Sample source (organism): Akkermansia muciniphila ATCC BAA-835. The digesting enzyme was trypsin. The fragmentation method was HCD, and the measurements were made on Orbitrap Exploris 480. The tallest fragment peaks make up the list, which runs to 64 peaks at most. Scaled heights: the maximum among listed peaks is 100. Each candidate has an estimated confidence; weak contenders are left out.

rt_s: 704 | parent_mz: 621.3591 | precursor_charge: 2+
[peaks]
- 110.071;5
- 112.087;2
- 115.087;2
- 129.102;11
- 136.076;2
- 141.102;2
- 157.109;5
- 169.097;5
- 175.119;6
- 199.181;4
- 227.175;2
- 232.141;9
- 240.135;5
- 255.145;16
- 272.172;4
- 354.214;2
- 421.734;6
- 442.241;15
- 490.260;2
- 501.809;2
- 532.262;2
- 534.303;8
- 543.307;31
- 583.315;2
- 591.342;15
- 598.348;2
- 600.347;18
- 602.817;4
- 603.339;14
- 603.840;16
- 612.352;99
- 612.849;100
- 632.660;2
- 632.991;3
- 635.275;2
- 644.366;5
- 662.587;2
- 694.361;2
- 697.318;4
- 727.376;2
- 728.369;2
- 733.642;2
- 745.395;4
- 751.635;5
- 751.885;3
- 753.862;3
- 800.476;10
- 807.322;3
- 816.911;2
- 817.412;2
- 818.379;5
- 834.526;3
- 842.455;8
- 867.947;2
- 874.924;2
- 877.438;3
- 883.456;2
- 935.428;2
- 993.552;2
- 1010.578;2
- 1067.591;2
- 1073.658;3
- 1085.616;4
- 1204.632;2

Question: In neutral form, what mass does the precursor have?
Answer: 1240.704 Da, calculated as (m/z − 1.00728) × 2.

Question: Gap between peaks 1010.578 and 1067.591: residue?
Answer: The two peaks differ by 57.013; this matches glycine (G), residue mass 57.021.

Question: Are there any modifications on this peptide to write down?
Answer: No, none.

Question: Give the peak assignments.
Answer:
175.12 → y1
232.14 → y2
644.37 → y6
800.48 → y7
1085.62 → y10
543.31 → y10^2+
442.24 → b4
598.35 → b5
1010.58 → b9
1067.59 → b10
534.30 → b10^2+
157.11 → y1-18
993.55 → b9-17
612.35 → precursor-18^2+
612.85 → precursor-17^2+
199.18 → LI-28 internal
227.18 → LI internal
112.09 → immonium R-17

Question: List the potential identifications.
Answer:
  RVADRLIGEGR | 99%

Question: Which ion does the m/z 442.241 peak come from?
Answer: m/z 442.241 represents b4, namely the first 4 residues (RVAD), charge 1+.

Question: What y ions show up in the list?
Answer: y1, y2, y6, y7 and y10.

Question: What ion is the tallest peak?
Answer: What appears at m/z 612.849 is precursor-17^2+, namely the whole peptide after loss of ammonia.

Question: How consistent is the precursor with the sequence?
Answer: +2.9 ppm, based on a calculated m/z of 621.3573.